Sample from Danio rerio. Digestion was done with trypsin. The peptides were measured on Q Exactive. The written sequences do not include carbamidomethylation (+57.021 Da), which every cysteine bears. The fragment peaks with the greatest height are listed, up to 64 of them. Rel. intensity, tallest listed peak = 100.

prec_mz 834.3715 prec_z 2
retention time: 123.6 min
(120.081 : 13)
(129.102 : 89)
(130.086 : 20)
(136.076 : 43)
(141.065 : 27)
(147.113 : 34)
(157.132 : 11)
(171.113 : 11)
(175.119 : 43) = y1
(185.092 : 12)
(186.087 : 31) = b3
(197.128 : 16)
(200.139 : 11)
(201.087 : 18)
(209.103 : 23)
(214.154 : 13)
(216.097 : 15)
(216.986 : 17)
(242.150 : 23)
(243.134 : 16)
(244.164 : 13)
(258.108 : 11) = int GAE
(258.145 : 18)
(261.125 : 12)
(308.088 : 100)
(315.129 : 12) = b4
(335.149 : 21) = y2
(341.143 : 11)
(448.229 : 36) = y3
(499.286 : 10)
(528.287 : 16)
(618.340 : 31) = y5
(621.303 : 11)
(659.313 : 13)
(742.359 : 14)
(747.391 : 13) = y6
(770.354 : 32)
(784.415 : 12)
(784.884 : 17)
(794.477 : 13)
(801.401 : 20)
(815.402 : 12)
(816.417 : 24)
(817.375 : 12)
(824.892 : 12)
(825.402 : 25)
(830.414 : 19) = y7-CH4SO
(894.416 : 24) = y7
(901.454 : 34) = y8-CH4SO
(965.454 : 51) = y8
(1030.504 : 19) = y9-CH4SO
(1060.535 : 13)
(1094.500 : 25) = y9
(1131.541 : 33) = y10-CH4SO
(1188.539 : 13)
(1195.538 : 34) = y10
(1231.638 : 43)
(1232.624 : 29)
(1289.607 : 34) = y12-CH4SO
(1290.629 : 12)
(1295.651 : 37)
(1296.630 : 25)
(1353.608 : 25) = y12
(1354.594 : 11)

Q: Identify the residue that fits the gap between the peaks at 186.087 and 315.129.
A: The interval measures 129.042 and matches glutamate (E), residue mass 129.043.

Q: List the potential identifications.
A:
1. GGAEGTTEAM[Oxidation]EGILCR | 99%

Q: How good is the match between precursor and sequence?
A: Compared with the calculated m/z (834.3718), the error amounts to -0.4 ppm.

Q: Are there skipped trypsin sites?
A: Zero missed sites.

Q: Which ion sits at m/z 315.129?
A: mz=315.129; ion=b4; description=the first 4 residues (GGAE), charge 1+

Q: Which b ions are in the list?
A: b3 and b4.